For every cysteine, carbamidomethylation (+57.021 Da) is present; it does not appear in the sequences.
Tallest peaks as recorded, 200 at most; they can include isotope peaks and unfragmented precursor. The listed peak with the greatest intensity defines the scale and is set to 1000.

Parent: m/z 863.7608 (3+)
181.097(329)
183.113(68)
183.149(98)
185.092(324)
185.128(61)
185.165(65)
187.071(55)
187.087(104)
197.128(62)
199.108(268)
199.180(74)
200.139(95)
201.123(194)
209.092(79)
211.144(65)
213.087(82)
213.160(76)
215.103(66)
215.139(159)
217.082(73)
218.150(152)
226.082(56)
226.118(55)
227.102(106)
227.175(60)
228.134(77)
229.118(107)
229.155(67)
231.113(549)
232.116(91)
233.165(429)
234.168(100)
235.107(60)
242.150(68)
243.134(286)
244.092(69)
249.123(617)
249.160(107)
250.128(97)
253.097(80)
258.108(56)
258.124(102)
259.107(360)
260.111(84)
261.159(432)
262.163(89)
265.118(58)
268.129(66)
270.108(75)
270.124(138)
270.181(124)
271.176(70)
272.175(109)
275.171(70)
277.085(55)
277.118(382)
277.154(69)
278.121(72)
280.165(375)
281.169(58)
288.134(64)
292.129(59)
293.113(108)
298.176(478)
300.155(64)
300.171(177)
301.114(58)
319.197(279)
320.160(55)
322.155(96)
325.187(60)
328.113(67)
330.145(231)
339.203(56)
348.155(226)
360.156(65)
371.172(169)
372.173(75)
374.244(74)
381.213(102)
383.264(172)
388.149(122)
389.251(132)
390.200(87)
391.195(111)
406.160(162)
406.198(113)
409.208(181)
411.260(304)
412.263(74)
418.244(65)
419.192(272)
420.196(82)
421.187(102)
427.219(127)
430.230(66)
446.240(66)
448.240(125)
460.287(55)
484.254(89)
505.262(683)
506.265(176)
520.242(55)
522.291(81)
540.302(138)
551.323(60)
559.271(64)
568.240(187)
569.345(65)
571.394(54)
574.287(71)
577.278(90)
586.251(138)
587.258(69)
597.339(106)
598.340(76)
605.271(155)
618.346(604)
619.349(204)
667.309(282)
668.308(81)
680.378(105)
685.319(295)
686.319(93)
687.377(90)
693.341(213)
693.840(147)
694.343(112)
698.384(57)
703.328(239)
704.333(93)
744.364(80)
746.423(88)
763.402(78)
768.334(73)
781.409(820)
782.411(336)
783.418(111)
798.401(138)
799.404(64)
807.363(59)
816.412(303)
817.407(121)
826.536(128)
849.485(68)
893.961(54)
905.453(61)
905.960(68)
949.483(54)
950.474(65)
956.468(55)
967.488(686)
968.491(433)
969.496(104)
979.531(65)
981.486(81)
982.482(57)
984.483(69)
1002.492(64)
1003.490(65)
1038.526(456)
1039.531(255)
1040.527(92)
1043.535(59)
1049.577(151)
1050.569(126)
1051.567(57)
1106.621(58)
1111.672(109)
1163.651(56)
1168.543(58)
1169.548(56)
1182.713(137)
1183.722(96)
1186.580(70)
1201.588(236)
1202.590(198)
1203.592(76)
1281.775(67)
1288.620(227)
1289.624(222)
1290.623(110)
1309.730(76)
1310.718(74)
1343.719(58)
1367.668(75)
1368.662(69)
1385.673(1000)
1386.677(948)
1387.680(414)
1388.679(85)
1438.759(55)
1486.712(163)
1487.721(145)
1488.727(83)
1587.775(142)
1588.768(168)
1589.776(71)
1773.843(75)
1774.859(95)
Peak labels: int PT-H2O (181.10) | int PS (185.09) | int VI-CO (185.17) | int GE (187.07) | int PT (199.11) | y2-H2O (200.14) | y2-NH3 (201.12) | int VI (213.16) | y2 (218.15) | int Q(deam)P (227.10) | int YA (235.11) | a2 (249.12) | int YL-CO (249.16) | a2 isotope (250.13) | int AW (258.12) | b2-H2O (259.11) | b2-H2O isotope (260.11) | int WT-H2O (270.12) | int IW-CO (272.18) | b2 (277.12) | int YL (277.15) | b2 isotope (278.12) | int PTV-H2O (280.17) | int PTV-H2O isotope (281.17) | int WT (288.13) | int PTV (298.18) | int TTP (300.16) | int IW (300.17) | y3 (319.20) | int PSY-H2O (330.15) | int PSY (348.16) | b3-H2O (388.15) | b3 (406.16) | int PTVI (411.26) | int PTVI isotope (412.26) | int PSYA (419.19) | int PSYA isotope (420.20) | int YAW (421.19) | int Q(deam)PTV (427.22) | y4-H2O (430.23) | y4 (448.24) | y5 (505.26) | y5 isotope (506.27) | b5-H2O (586.25) | b5-H2O isotope (587.26) | int PTVIW (597.34) | int PTVIW isotope (598.34) | int PSYAW (605.27) | y6 (618.35) | y6 isotope (619.35) | b6-H2O (685.32) | b6-H2O isotope (686.32) | y12++ (693.34) | y12++ isotope (693.84) | y12++ 2nd isotope (694.34) | int PTVIWT (698.38) | b6 (703.33) | b6 isotope (704.33) | y7-H2O (763.40) | int PSYAWY (768.33) | y7 (781.41) | y7 isotope (782.41) | y7 2nd isotope (783.42) | b7-H2O (798.40) | b7-H2O isotope (799.40) | b7 (816.41) | y8-H2O (949.48) | y8 (967.49) | y8 isotope (968.49) | y8 2nd isotope (969.50) | b8-H2O (984.48) | b8 (1002.49) | b8 isotope (1003.49) | y9 (1038.53) | y9 isotope (1039.53) | y9 2nd isotope (1040.53) | b10-H2O (1186.58) | y10 (1201.59) | y10 isotope (1202.59) | y10 2nd isotope (1203.59) | y11 (1288.62) | y11 isotope (1289.62) | y11 2nd isotope (1290.62) | y12-H2O (1367.67) | y12-H2O isotope (1368.66) | y12 (1385.67) | y12 isotope (1386.68) | y12 2nd isotope (1387.68) | y12 3rd isotope (1388.68) | y13 (1486.71) | y13 isotope (1487.72) | y13 2nd isotope (1488.73) | y14 (1587.78) | y14 isotope (1588.77) | y14 2nd isotope (1589.78) | y15 (1773.84) | y15 isotope (1774.86)
Top hit: EFQ(deam)PTVIWTTPSYAWYLGETAK - 99%
Calculated monoisotopic mass: 2588.2475 Da
Precursor mass error: +5.0 ppm
Explained intensity: 66%
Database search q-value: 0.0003
Residues whose order the peaks leave open: E1-F2, P4-V6, A21-K22

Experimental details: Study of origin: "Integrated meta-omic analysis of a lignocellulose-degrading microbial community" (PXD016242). The sample: organism: SEM1b microbial consortium (Ruminiclostridium thermocellum, Coprothermobacter proteolyticus, Methanothermobacter thermautotrophicus and others); material: cells from culture; medium: spruce cellulose medium; time: 23 h. Proteolytic enzyme: trypsin. Peptides were fragmented with HCD and the spectra were recorded on Q Exactive.